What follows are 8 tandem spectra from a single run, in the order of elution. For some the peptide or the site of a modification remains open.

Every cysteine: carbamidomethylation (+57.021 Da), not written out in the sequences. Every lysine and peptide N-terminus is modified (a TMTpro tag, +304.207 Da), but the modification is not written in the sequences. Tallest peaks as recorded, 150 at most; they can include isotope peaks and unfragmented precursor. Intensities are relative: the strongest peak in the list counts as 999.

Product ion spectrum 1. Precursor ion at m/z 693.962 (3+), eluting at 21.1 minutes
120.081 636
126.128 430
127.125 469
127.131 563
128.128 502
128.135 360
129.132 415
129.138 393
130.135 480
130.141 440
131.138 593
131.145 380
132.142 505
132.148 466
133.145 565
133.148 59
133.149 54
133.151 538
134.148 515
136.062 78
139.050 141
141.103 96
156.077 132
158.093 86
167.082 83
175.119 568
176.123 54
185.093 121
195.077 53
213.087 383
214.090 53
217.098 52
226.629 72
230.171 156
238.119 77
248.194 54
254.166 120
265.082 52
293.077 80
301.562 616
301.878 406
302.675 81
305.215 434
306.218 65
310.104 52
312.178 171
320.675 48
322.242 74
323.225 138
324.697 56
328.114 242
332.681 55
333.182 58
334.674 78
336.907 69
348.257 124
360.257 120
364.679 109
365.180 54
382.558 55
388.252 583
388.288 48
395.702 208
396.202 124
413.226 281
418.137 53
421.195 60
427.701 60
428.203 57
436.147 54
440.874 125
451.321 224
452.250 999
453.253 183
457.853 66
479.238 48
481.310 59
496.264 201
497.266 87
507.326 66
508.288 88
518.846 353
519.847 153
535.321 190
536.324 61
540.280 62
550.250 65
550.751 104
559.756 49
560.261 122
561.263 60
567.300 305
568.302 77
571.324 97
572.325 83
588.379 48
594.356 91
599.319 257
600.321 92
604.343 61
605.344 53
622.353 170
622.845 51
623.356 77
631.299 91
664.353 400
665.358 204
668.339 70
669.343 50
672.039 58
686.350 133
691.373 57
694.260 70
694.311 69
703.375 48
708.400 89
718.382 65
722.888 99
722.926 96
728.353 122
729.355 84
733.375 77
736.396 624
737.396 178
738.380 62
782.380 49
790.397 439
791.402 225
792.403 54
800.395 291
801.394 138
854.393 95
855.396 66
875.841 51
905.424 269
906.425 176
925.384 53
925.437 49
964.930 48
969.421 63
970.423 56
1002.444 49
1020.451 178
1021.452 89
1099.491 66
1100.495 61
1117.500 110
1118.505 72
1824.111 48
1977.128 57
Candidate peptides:
1. M[Oxidation]FES[Phospho]LDS[Phospho]SAT[Phospho]K [0.40]
2. M[Oxidation]FES[Phospho]LDS[Phospho]S[Phospho]ATK [0.20]
3. M[Oxidation]FES[Phospho]LDSS[Phospho]AT[Phospho]K [0.15]
4. M[Oxidation]FESLDS[Phospho]S[Phospho]AT[Phospho]K [0.15]
Observed mass: 2078.864 Da
Fragment ions (top candidate): immonium F at 120.081, tag reporter at 126.128, tag reporter at 127.125, tag reporter at 127.131, tag reporter at 128.128, tag reporter at 128.135, tag reporter at 129.132, tag reporter at 129.138, tag reporter at 130.135, tag reporter at 130.141, tag reporter at 131.138, tag reporter at 131.145, tag reporter at 132.142, tag reporter at 132.148, tag reporter at 133.145, tag reporter at 133.148, tag reporter at 133.149, tag reporter at 133.151, tag reporter at 134.148, cleaved tag at 305.215, cleaved tag M+1 at 306.218, y4^2+ at 395.702, y4^2+ M+1 at 396.202, y1 at 451.321, b1 at 452.250, b1 M+1 at 453.253, b2-CH4SO at 535.321, b2-CH4SO M+1 at 536.324, a2 at 571.324, b2 at 599.319, b2 M+1 at 600.321, y3-NH3 at 686.350, y3 at 703.375, b3 at 728.353, b3 M+1 at 729.355, y4 at 790.397, y4 M+1 at 791.402, y4 M+2 at 792.403

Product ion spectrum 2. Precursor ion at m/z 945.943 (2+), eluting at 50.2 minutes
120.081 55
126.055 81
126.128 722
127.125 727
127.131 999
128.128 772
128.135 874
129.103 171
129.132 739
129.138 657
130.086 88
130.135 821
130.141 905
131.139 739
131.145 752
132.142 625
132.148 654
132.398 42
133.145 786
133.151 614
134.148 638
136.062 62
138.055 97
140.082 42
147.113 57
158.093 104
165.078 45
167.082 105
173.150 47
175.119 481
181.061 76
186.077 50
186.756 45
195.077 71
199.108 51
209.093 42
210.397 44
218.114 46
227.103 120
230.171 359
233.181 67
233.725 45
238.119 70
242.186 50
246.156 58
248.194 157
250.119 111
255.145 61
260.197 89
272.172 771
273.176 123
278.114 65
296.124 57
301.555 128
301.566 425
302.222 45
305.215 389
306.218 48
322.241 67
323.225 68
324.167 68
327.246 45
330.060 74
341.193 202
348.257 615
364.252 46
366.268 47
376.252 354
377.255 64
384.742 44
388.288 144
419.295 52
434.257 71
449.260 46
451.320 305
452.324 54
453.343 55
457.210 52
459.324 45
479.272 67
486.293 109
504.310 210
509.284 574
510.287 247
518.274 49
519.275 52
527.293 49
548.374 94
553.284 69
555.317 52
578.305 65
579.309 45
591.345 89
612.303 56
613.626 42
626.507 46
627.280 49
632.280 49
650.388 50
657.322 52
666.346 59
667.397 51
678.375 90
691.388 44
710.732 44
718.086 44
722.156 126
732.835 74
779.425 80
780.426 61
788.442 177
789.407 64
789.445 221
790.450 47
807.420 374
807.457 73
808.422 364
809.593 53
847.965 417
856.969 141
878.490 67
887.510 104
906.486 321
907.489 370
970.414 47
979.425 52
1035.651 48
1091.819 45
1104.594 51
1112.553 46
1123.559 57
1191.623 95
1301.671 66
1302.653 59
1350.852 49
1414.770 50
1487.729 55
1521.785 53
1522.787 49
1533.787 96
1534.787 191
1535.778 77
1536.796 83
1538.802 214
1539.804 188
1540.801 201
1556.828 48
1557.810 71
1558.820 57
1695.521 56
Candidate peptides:
1. AQSSEVPLS[Phospho]PAS[Phospho]PR via the M+1 peak [0.99]
Modified residues: phosphorylation on S9 and phosphorylation on S12
Calculated monoisotopic mass: 1888.8658 Da
Share of listed intensity explained: 66%
Observed mass: 1889.871 Da (M+1 peak)
Order not shown by the fragments: P7-S12
Fragment ions: tag reporter at 126.128, tag reporter at 127.125, tag reporter at 127.131, tag reporter at 128.128, tag reporter at 128.135, tag reporter at 129.132, tag reporter at 129.138, tag reporter at 130.135, tag reporter at 130.141, tag reporter at 131.139, tag reporter at 131.145, tag reporter at 132.142, tag reporter at 132.148, tag reporter at 133.145, tag reporter at 133.151, tag reporter at 134.148, y1-NH3 at 158.093, y1 at 175.119, y2-NH3 at 255.145, y2 at 272.172, y2 M+1 at 273.176, cleaved tag at 305.215, cleaved tag M+1 at 306.218, y3-H3PO4 at 341.193, a1 at 348.257, b1 at 376.252, b1 M+1 at 377.255, b2 at 504.310, y5-H3PO4 at 509.284, y5-H3PO4 M+1 at 510.287, b3 at 591.345, b4 at 678.375, a5 at 779.425, a5 M+1 at 780.426, b5-H2O at 789.407, b5 at 807.420, b5 M+1 at 808.422, a6 at 878.490, b6 at 906.486, b6 M+1 at 907.489

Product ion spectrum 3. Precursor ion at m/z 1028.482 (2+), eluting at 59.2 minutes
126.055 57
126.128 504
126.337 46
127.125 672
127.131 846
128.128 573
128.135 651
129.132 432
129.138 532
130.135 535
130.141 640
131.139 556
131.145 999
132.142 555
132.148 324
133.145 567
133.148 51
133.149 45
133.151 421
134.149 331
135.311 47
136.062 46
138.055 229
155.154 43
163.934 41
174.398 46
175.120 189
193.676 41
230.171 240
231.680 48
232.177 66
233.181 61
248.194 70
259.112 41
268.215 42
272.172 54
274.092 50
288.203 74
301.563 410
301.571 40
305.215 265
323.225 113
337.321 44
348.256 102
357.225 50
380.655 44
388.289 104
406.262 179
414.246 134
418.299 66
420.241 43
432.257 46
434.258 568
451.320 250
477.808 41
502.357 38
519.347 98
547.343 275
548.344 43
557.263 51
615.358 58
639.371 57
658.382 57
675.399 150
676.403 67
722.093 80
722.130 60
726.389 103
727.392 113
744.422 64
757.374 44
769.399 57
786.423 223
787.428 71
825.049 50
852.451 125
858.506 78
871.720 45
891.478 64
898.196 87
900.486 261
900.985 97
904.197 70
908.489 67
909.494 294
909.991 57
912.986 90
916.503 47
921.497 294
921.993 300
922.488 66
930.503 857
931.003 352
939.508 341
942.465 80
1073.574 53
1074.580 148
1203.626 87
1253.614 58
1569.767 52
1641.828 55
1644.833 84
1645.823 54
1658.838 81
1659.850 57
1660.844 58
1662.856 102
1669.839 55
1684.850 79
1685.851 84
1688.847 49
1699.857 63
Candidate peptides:
1. EIQS[Phospho]ITDESRGS[Phospho]IR via the M+1 peak [0.35]
2. EIQS[Phospho]ITDES[Phospho]RGSIR via the M+1 peak [0.20]
3. EIQSIT[Phospho]DESRGS[Phospho]IR via the M+1 peak [0.15]
4. EIQSIT[Phospho]DES[Phospho]RGSIR via the M+1 peak [0.05]
Observed mass: 2054.949 Da (M+1 peak)
Fragment ions (top candidate): tag reporter at 126.128, tag reporter at 127.125, tag reporter at 127.131, tag reporter at 128.128, tag reporter at 128.135, tag reporter at 129.132, tag reporter at 129.138, tag reporter at 130.135, tag reporter at 130.141, tag reporter at 131.139, tag reporter at 131.145, tag reporter at 132.142, tag reporter at 132.148, tag reporter at 133.145, tag reporter at 133.148, tag reporter at 133.149, tag reporter at 133.151, tag reporter at 134.149, y1 at 175.120, y2 at 288.203, cleaved tag at 305.215, y3-H3PO4 at 357.225, a1 at 406.262, y4-H3PO4 at 414.246, b1 at 434.258, a2 at 519.347, b2 at 547.343, b2 M+1 at 548.344, b3 at 675.399, b3 M+1 at 676.403, b4-H3PO4 at 744.422, y7-H3PO4 at 786.423, y7-H3PO4 M+1 at 787.428, b7-H3PO4 at 1073.574, b7-H3PO4 M+1 at 1074.580

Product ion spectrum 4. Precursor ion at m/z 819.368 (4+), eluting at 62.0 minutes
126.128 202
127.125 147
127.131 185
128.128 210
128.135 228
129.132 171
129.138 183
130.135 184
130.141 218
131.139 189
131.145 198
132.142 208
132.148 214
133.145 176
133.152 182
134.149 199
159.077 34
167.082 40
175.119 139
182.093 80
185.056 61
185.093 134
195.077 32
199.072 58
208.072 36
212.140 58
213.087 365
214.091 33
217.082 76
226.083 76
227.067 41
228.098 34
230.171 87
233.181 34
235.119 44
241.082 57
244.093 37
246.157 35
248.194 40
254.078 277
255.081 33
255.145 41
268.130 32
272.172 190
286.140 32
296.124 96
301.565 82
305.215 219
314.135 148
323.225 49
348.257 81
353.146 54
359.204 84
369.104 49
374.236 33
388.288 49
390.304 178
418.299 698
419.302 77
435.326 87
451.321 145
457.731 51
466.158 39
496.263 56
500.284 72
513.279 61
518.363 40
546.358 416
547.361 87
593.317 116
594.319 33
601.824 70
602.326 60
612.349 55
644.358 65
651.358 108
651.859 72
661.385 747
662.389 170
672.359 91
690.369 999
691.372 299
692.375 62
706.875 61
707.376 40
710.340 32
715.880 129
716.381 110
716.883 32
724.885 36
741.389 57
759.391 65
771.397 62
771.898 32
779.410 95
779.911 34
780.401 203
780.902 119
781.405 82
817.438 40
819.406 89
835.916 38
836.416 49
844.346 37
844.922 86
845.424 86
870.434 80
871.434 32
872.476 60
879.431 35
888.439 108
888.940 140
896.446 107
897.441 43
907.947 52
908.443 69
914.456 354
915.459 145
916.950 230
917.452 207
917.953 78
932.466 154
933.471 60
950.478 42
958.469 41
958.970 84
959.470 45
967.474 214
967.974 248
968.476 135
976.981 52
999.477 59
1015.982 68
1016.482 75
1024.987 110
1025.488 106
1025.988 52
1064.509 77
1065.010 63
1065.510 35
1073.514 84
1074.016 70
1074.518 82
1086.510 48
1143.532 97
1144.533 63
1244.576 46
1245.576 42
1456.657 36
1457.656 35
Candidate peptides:
1. LQDS[Phospho]SDPDTGSEEEVSSRLS[Phospho]PPHSPR via the M+1 peak [0.50]
2. LQDSS[Phospho]DPDTGSEEEVSSRLS[Phospho]PPHSPR via the M+1 peak [0.45]
Observed mass: 3273.443 Da (M+1 peak)
Fragment ions (top candidate): tag reporter at 126.128, tag reporter at 127.125, tag reporter at 127.131, tag reporter at 128.128, tag reporter at 128.135, tag reporter at 129.132, tag reporter at 129.138, tag reporter at 130.135, tag reporter at 130.141, tag reporter at 131.139, tag reporter at 131.145, tag reporter at 132.142, tag reporter at 132.148, tag reporter at 133.145, tag reporter at 133.152, tag reporter at 134.149, internal TG at 159.077, internal SP-H2O at 167.082, y1 at 175.119, internal SP at 185.093, internal DT-H2O at 199.072, internal DP at 213.087, internal DP M+1 at 214.091, internal DT at 217.082, internal PH at 235.119, internal QD at 244.093, y2-NH3 at 255.145, y2 at 272.172, internal PDT-H2O at 296.124, cleaved tag at 305.215, internal PDT at 314.135, y3 at 359.204, a1 at 390.304, b1 at 418.299, b1 M+1 at 419.302, y4 at 496.263, a2 at 518.363, b2 at 546.358, b2 M+1 at 547.361, y5 at 593.317, y5 M+1 at 594.319, y11-H3PO4^2+ at 601.824, y11-H3PO4^2+ M+1 at 602.326, b3-NH3 at 644.358, y12-H3PO4^2+ at 651.358, y12-H3PO4^2+ M+1 at 651.859, b3 at 661.385, b3 M+1 at 662.389, y6-H2O at 672.359, y6 at 690.369, y6 M+1 at 691.372, y6 M+2 at 692.375, y13-H3PO4^2+ at 715.880, y13-H3PO4^2+ M+1 at 716.381, y13-H3PO4^2+ M+2 at 716.883, y7-H3PO4 at 759.391, y14-H3PO4^2+ at 780.401, y14-H3PO4^2+ M+1 at 780.902, y14-H3PO4^2+ M+2 at 781.405, b5-H3PO4 at 817.438, y15-H3PO4^2+ at 844.922, y15-H3PO4^2+ M+1 at 845.424, y8-H3PO4 at 872.476, y16-H3PO4^2+ at 888.439, y16-H3PO4^2+ M+1 at 888.940, y17-H3PO4^2+ at 916.950, y17-H3PO4^2+ M+1 at 917.452, y17-H3PO4^2+ M+2 at 917.953, b6-H3PO4 at 932.466, b6-H3PO4 M+1 at 933.471, y18-H3PO4^2+ at 967.474, y18-H3PO4^2+ M+1 at 967.974, y18-H3PO4^2+ M+2 at 968.476, y19-H3PO4^2+ at 1024.987, y19-H3PO4^2+ M+1 at 1025.488, y19-H3PO4^2+ M+2 at 1025.988, y20-H3PO4^2+ at 1073.514, y20-H3PO4^2+ M+1 at 1074.016, y20-H3PO4^2+ M+2 at 1074.518

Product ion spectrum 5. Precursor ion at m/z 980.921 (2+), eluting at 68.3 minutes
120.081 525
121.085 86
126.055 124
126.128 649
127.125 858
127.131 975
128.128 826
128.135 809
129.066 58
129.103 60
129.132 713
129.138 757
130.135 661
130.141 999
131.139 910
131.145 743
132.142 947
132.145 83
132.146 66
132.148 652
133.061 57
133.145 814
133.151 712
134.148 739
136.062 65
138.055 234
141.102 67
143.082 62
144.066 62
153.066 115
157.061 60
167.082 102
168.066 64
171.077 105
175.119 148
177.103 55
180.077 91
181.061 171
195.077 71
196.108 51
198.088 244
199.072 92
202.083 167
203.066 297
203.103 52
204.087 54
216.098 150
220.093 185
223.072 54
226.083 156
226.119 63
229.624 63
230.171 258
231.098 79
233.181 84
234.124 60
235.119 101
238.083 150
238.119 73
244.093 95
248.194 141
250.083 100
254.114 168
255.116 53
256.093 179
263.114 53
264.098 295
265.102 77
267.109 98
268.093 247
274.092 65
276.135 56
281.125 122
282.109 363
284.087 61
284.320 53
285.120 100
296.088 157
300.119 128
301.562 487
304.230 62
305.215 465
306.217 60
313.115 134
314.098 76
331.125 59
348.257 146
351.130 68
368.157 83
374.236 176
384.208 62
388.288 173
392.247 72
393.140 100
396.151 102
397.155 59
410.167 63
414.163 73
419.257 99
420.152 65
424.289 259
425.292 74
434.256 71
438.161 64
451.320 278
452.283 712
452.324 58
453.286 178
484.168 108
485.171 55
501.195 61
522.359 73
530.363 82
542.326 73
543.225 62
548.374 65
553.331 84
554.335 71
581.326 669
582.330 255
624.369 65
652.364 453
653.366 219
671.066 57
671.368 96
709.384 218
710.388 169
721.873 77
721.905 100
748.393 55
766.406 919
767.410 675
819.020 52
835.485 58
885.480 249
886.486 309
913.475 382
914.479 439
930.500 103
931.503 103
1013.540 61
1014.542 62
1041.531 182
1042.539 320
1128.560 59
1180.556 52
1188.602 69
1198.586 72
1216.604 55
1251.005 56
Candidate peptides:
1. FEAGGFQSSQS[Phospho]TENS via the M+1 peak [0.45]
2. FEAGGFQSS[Phospho]QSTENS via the M+1 peak [0.35]
3. FEAGGFQSSQST[Phospho]ENS via the M+1 peak [0.10]
Observed mass: 1959.827 Da (M+1 peak)
Fragment ions (top candidate): immonium F at 120.081, immonium F M+1 at 121.085, tag reporter at 126.128, tag reporter at 127.125, tag reporter at 127.131, tag reporter at 128.128, tag reporter at 128.135, tag reporter at 129.132, tag reporter at 129.138, tag reporter at 130.135, tag reporter at 130.141, tag reporter at 131.139, tag reporter at 131.145, tag reporter at 132.142, tag reporter at 132.145, tag reporter at 132.146, tag reporter at 132.148, tag reporter at 133.145, tag reporter at 133.151, tag reporter at 134.148, y2-H2O at 202.083, y2-NH3 at 203.066, y2 at 220.093, cleaved tag at 305.215, cleaved tag M+1 at 306.217, y3-H2O at 331.125, a1 at 424.289, a1 M+1 at 425.292, b1 at 452.283, b1 M+1 at 453.286, a2 at 553.331, a2 M+1 at 554.335, b2 at 581.326, b2 M+1 at 582.330, a3 at 624.369, b3 at 652.364, b3 M+1 at 653.366, b4 at 709.384, b4 M+1 at 710.388, b5-H2O at 748.393, b5 at 766.406, b5 M+1 at 767.410, a6 at 885.480, a6 M+1 at 886.486, b6 at 913.475, b6 M+1 at 914.479, a7 at 1013.540, a7 M+1 at 1014.542, b7 at 1041.531, b7 M+1 at 1042.539, b8 at 1128.560

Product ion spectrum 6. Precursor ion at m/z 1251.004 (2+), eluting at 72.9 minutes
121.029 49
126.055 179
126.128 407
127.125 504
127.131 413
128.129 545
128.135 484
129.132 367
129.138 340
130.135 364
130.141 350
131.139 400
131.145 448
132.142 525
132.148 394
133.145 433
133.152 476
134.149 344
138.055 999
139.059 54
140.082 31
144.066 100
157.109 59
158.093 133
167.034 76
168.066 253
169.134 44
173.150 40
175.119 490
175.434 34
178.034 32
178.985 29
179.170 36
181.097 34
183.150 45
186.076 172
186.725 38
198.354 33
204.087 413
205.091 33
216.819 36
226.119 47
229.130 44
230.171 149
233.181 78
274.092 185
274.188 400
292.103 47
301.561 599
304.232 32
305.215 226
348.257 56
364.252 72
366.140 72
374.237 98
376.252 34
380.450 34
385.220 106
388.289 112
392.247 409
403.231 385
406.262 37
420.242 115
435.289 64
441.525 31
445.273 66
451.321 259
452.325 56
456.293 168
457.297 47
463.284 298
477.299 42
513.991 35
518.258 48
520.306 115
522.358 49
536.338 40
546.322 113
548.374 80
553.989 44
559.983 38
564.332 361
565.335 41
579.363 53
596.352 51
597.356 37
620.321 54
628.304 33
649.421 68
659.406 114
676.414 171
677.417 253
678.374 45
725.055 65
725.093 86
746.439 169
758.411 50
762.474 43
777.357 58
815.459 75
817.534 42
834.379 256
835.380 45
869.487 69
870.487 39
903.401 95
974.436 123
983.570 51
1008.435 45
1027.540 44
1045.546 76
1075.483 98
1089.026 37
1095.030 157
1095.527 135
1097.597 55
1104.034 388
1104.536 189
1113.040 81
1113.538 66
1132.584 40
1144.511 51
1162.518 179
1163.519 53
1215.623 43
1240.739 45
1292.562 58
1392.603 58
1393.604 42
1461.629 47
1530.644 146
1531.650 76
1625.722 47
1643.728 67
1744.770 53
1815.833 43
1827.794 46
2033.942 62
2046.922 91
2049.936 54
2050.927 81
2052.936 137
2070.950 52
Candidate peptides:
1. SATLS[Phospho]S[Phospho]TESTAS[Phospho]GMQDEVR [0.90]
2. SATLS[Phospho]ST[Phospho]ESTAS[Phospho]GMQDEVR [0.05]
Modified residues: phosphorylation on S5, phosphorylation on S6 and phosphorylation on S12
Calculated monoisotopic mass: 2499.9804 Da
Share of listed intensity explained: 57%
Observed mass: 2499.993 Da
Order not shown by the fragments: S5-S12, M14-Q15
Fragment ions (top candidate): tag reporter at 126.128, tag reporter at 127.125, tag reporter at 127.131, tag reporter at 128.129, tag reporter at 128.135, tag reporter at 129.132, tag reporter at 129.138, tag reporter at 130.135, tag reporter at 130.141, tag reporter at 131.139, tag reporter at 131.145, tag reporter at 132.142, tag reporter at 132.148, tag reporter at 133.145, tag reporter at 133.152, tag reporter at 134.149, y1-H2O at 157.109, y1-NH3 at 158.093, y1 at 175.119, y2 at 274.188, cleaved tag at 305.215, a1 at 364.252, y3-H2O at 385.220, b1 at 392.247, y3 at 403.231, a2 at 435.289, b2-H2O at 445.273, b2 at 463.284, y4 at 518.258, a3 at 536.338, b3-H2O at 546.322, b3 at 564.332, b3 M+1 at 565.335, y5-H2O at 628.304, a4 at 649.421, b4-H2O at 659.406, b4 at 677.417, b5-H3PO4 at 746.439, y6 at 777.357, y7 at 834.379, y7 M+1 at 835.380, y8-H3PO4 at 903.401, y9-H3PO4 at 974.436, y10-H3PO4 at 1075.483, y11-H3PO4 at 1162.518, y11-H3PO4 M+1 at 1163.519, y13-H3PO4 at 1392.603, y13-H3PO4 M+1 at 1393.604

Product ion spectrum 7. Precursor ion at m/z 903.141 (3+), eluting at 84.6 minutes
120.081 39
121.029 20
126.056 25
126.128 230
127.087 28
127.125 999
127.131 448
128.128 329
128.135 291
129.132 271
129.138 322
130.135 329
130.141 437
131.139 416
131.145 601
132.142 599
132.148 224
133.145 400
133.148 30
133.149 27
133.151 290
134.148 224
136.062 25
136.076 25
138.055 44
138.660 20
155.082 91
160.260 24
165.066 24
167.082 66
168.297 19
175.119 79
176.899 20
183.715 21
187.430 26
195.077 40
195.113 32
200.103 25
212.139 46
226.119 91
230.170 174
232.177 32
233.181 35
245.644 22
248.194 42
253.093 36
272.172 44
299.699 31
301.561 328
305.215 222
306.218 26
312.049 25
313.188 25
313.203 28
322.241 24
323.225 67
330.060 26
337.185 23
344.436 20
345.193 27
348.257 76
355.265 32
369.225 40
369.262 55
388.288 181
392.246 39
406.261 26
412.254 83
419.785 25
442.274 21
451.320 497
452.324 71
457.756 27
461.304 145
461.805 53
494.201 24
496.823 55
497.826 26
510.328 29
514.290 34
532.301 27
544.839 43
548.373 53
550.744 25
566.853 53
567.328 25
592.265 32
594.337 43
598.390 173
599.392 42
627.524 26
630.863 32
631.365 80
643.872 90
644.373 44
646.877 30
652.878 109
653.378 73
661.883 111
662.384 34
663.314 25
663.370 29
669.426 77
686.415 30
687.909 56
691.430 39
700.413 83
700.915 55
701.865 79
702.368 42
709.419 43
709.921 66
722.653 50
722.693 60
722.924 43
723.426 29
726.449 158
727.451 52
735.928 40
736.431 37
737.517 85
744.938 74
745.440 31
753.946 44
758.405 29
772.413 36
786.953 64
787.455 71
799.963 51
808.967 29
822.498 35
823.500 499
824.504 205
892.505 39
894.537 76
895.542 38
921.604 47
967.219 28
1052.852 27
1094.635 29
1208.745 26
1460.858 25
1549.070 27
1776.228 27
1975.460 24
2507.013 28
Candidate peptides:
1. KTT[Phospho]AAS[Phospho]GDLAQAPGAFK via the M+1 peak [0.90]
2. KTT[Phospho]AAS[Phospho]GDLAQ[Deamidated]APGAFK [0.05]
Modified residues: phosphorylation on T3 and phosphorylation on S6
Calculated monoisotopic mass: 2705.4012 Da
Share of listed intensity explained: 68%
Observed mass: 2706.401 Da (M+1 peak)
Order not shown by the fragments: T3-Q11
Fragment ions (top candidate): immonium F at 120.081, tag reporter at 126.128, tag reporter at 127.125, tag reporter at 127.131, tag reporter at 128.128, tag reporter at 128.135, tag reporter at 129.132, tag reporter at 129.138, tag reporter at 130.135, tag reporter at 130.141, tag reporter at 131.139, tag reporter at 131.145, tag reporter at 132.142, tag reporter at 132.148, tag reporter at 133.145, tag reporter at 133.148, tag reporter at 133.149, tag reporter at 133.151, tag reporter at 134.148, internal APG at 226.119, y2^2+ at 299.699, cleaved tag at 305.215, cleaved tag M+1 at 306.218, internal LAQ at 313.188, b1^2+ at 369.262, y5^2+ at 412.254, b2^2+ at 419.785, y1 at 451.320, y1 M+1 at 452.324, b3-H3PO4^2+ at 461.304, b3-H3PO4^2+ M+1 at 461.805, b4-H3PO4^2+ at 496.823, y2 at 598.390, y2 M+1 at 599.392, y3 at 669.426, b8-H3PO4^2+ at 701.865, b8-H3PO4^2+ M+1 at 702.368, y4-NH3 at 709.419, y4 at 726.449, y4 M+1 at 727.451, b1 at 737.517, b9-H3PO4^2+ at 758.405, y5 at 823.500, y5 M+1 at 824.504, y6 at 894.537, y6 M+1 at 895.542, b3-H3PO4 at 921.604

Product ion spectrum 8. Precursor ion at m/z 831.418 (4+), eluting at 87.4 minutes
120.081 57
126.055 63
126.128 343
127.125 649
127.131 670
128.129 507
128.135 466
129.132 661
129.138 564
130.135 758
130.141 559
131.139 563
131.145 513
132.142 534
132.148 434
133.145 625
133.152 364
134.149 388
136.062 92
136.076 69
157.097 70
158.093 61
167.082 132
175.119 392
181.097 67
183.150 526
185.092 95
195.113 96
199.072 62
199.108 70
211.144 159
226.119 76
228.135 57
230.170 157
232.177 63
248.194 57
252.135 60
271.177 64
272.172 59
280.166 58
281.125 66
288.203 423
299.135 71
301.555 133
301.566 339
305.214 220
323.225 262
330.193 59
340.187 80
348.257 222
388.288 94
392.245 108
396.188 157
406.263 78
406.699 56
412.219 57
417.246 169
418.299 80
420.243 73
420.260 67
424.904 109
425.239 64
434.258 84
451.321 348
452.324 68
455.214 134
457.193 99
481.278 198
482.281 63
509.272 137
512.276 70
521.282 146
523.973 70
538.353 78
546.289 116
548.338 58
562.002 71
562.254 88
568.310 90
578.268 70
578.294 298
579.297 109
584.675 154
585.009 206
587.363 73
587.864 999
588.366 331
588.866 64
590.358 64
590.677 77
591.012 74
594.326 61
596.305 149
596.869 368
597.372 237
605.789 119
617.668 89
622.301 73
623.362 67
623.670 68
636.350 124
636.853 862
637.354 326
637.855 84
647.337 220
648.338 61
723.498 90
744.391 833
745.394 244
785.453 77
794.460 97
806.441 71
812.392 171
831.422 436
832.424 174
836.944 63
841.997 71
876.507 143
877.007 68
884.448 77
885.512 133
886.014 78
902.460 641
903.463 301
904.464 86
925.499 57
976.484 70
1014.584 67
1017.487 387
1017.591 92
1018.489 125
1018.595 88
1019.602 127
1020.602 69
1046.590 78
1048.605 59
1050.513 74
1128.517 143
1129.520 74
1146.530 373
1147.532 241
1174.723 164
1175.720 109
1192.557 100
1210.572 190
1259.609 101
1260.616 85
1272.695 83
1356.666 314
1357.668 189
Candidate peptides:
1. ERSKT[Phospho]PPSNLS[Phospho]PIEDASPTEELR via the M+1 peak [0.50]
2. ERS[Phospho]KTPPSNLS[Phospho]PIEDASPTEELR via the M+1 peak [0.30]
3. ERS[Phospho]KT[Phospho]PPSNLSPIEDASPTEELR via the M+1 peak [0.20]
Observed mass: 3321.643 Da (M+1 peak)
Fragment ions (top candidate): tag reporter at 126.128, tag reporter at 127.125, tag reporter at 127.131, tag reporter at 128.129, tag reporter at 128.135, tag reporter at 129.132, tag reporter at 129.138, tag reporter at 130.135, tag reporter at 130.141, tag reporter at 131.139, tag reporter at 131.145, tag reporter at 132.142, tag reporter at 132.148, tag reporter at 133.145, tag reporter at 133.152, tag reporter at 134.149, y1-NH3 at 158.093, y1 at 175.119, y2-NH3 at 271.177, internal PSN-H2O at 281.125, y2 at 288.203, internal PSN at 299.135, cleaved tag at 305.214, b3-H2O^2+ at 330.193, internal PIE at 340.187, internal PPSN at 396.188, a1 at 406.263, internal PSNL at 412.219, y3 at 417.246, b1 at 434.258, internal PIED at 455.214, internal PTEE at 457.193, internal PPSNL at 509.272, y4 at 546.289, b2 at 590.358, b5-H3PO4^2+ at 596.869, b5-H3PO4^2+ M+1 at 597.372, b5-H2O^2+ at 636.853, b5-H2O^2+ M+1 at 637.354, b5-H2O^2+ M+2 at 637.855, y5 at 647.337, y5 M+1 at 648.338, y6 at 744.391, y6 M+1 at 745.394, b9-H3PO4^2+ at 794.460, y8-H2O at 884.448, y8 at 902.460, y8 M+1 at 903.463, y8 M+2 at 904.464, y9 at 1017.487, y9 M+1 at 1018.489, y10-H2O at 1128.517, y10-H2O M+1 at 1129.520, y10 at 1146.530, y10 M+1 at 1147.532, y11 at 1259.609, y11 M+1 at 1260.616, b5-H2O at 1272.695, y12 at 1356.666, y12 M+1 at 1357.668

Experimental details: The sample under study is from Mus musculus. The sample: material: brain. Digestion was done with trypsin. Fragment spectra were generated by HCD and measured on Q Exactive HF.